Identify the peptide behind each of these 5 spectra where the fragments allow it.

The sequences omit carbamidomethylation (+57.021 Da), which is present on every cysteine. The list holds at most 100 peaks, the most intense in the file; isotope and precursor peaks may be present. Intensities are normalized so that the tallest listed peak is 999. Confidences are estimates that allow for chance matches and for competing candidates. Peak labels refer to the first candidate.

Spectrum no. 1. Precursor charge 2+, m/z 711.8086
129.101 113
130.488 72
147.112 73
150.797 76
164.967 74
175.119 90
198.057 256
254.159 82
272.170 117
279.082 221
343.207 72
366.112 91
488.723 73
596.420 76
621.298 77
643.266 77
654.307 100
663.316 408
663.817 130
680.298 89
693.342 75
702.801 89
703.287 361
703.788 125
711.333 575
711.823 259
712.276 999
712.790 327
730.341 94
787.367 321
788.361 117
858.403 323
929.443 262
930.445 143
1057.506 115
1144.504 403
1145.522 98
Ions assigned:
- 175.119: y1
- 254.159: y2-H2O
- 272.170: y2
- 279.082: b2
- 343.207: y3
- 366.112: b3
- 702.801: precursor-H2O 2+
- 703.287: precursor-NH3 2+
- 703.788: precursor-NH3 2+ M+1
- 730.341: y7
- 787.367: y8
- 858.403: y9
- 929.443: y10
- 930.445: y10 M+1
- 1057.506: y11
Assignment: M(ox)MSQAAGGSNEAPR [65%]; MM(ox)SQAAGGSNEAPR [35%]

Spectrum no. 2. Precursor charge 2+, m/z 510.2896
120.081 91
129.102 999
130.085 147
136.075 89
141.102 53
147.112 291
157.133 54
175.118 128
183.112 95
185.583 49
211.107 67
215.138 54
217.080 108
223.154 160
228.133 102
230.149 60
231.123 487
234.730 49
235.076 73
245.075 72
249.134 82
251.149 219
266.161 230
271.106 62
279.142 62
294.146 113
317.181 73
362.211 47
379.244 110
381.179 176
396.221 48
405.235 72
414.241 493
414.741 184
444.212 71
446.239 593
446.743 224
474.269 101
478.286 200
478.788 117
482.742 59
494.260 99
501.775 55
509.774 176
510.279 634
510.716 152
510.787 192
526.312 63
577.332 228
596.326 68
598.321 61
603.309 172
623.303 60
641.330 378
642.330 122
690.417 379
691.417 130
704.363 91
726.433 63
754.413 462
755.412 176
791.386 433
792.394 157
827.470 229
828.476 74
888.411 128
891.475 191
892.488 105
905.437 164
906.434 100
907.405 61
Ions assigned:
- 120.081: imm F
- 129.102: y1-H2O
- 130.085: y1-NH3
- 147.112: y1
- 230.149: y2-CH4SO
- 249.134: b2-NH3
- 266.161: b2
- 294.146: y2
- 317.181: y3-CH4SO
- 379.244: b3
- 381.179: y3
- 414.241: y7-CH4SO 2+
- 414.741: y7-CH4SO 2+ M+1
- 446.239: y7 2+
- 446.743: y7 2+ M+1
- 478.286: precursor-CH4SO 2+
- 478.788: precursor-CH4SO 2+ M+1
- 494.260: y4
- 501.775: precursor-NH3 2+
- 526.312: b4
- 577.332: y5-CH4SO
- 641.330: y5
- 642.330: y5 M+1
- 690.417: y6-CH4SO
- 691.417: y6-CH4SO M+1
- 726.433: b6
- 754.413: y6
- 755.412: y6 M+1
- 827.470: y7-CH4SO
- 828.476: y7-CH4SO M+1
- 891.475: y7
Assignment: KHIFLSM(ox)K [99%]
PTMs: oxidation on M7
Matched intensity: 57%

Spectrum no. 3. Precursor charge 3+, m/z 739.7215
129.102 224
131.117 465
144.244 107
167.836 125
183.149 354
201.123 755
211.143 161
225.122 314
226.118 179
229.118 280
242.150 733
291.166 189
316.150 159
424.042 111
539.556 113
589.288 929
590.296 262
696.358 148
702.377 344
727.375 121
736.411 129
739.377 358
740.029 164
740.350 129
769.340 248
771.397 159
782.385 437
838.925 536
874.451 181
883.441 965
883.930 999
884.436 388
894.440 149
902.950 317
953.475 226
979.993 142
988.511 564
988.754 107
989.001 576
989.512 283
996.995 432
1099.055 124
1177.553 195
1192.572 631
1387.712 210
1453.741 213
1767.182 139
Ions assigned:
- 129.102: y1-H2O
- 225.122: b2-NH3
- 242.150: b2
- 589.288: y6
- 590.296: y6 M+1
- 702.377: y7
- 727.375: y14 2+
- 874.451: y17-H2O 2+
- 883.441: y17 2+
- 979.993: y19-NH3 2+
- 988.511: y19 2+
- 1453.741: y14
Assignment: LQPLPQSPHESSTILPGNSSK [90%]
PTMs: none
Matched intensity: 33%

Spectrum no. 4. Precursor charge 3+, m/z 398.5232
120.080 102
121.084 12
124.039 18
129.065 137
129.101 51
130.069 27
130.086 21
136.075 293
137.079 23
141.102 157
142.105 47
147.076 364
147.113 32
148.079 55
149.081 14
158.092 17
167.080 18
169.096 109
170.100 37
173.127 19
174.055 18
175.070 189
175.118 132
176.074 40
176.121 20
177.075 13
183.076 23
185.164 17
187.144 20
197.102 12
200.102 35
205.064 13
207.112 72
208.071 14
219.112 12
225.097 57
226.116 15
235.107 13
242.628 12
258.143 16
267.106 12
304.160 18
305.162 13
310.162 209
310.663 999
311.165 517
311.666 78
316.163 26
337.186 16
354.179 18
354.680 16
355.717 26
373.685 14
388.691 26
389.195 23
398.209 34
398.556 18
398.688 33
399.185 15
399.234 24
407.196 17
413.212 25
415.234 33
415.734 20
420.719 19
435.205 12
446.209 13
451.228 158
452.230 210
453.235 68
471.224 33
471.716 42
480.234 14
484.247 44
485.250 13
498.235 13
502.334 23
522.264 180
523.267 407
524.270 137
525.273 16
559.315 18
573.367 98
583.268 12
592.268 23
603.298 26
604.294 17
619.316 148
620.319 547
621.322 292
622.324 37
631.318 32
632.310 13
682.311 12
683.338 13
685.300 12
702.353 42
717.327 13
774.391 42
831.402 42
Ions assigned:
- 120.080: imm F
- 121.084: imm F M+1
- 129.101: y1-H2O
- 130.086: y1-NH3
- 136.075: imm Y
- 137.079: imm Y M+1
- 147.113: y1
- 207.112: y3 2+
- 235.107: b2
- 242.628: y4 2+
- 258.143: y2-H2O
- 316.163: y5 2+
- 407.196: y7-H2O 2+
- 413.212: y3
- 471.224: y8-H2O 2+
- 471.716: y8-NH3 2+
- 480.234: y8 2+
- 484.247: y4
- 485.250: y4 M+1
- 631.318: y5
- 702.353: y6
- 831.402: y7
Assignment: YAQEAFAHEK [99%]
PTMs: none
Matched intensity: 13%

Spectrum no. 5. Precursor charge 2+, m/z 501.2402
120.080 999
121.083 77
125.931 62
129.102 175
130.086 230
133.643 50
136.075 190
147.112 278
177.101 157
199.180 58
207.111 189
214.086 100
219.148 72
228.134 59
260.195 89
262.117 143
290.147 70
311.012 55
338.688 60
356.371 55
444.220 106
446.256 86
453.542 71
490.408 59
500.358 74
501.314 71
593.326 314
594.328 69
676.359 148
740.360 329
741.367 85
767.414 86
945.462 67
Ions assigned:
- 120.080: imm F
- 121.083: imm F M+1
- 129.102: y1-H2O
- 130.086: y1-NH3
- 147.112: y1
- 260.195: y2
- 262.117: b3
- 444.220: y7 2+
- 446.256: y4
- 593.326: y5
- 594.328: y5 M+1
- 676.359: y6-CH4SO
- 740.360: y6
- 741.367: y6 M+1
Assignment: GGFM(ox)FDAIK [99%]
PTMs: oxidation on M4
Matched intensity: 66%

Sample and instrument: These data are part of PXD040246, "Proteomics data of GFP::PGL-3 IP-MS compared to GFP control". Taxon: Caenorhabditis elegans. Enzyme used for proteolysis: trypsin. The spectra come from Orbitrap Exploris 480, and fragmentation was by HCD.